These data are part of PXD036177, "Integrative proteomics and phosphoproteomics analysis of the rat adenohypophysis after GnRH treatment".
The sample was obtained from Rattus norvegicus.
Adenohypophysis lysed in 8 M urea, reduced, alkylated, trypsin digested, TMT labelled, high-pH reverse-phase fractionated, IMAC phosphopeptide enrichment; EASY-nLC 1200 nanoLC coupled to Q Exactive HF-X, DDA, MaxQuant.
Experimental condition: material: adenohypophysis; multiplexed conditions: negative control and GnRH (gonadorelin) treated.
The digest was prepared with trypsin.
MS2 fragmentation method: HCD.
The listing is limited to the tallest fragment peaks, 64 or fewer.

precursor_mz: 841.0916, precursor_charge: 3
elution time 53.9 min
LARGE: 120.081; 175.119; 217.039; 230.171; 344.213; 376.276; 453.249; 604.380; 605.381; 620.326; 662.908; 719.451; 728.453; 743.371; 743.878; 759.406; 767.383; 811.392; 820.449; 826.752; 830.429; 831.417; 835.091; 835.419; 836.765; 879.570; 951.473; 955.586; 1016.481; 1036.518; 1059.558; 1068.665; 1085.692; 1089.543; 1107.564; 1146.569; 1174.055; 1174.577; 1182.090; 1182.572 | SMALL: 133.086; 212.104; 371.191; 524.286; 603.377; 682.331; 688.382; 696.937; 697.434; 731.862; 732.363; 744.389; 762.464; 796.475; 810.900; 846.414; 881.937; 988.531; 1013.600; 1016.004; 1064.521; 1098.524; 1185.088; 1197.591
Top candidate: unknown
Neutral mass: 2520.253 Da